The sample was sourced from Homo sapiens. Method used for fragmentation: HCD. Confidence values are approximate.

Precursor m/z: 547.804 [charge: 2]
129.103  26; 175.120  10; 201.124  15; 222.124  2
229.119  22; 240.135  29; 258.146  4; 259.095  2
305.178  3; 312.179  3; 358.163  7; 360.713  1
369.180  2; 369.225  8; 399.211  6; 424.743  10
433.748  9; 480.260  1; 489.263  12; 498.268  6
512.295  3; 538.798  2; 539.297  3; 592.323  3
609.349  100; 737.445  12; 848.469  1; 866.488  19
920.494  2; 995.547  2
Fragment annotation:
* 175.120 = y1 +R
* 312.179 = y2 +H
* 399.211 = y3 +S
* 512.295 = y4 +L
* 609.349 = y5 +P
* 305.178 = y5^2
* 737.445 = y6 +K
* 369.225 = y6^2
* 866.488 = y7 +E
* 433.748 = y7^2
* 498.268 = y8^2 +E
* 229.119 = b2 +VE
* 358.163 = b3 +E
* 920.494 = b8
* 592.323 = y5-NH3
* 360.713 = y6-NH3^2
* 848.469 = y7-H2O
* 424.743 = y7-H2O^2
* 489.263 = y8-H2O^2
* 201.124 = a2
* 538.798 = precursor-H2O^2
* 240.135 = internal EK-H2O
* 258.146 = internal EK
* 259.095 = internal EE
* 539.297 = precursor-H2O^2 isotope
Suggested sequence: VEEKPLSHR, almost certain, 99%
Elemental formula: C47H79N15O15
Explained intensity: 90%
Bond coverage: 8 of 8
Source protein: Serine/threonine-protein phosphatase 2A regulatory subunit B'' subunit alpha (PPP2R3A, Q06190)
Protein positions: 182-190
Organism: Homo sapiens
Order not fixed by the main ion series: none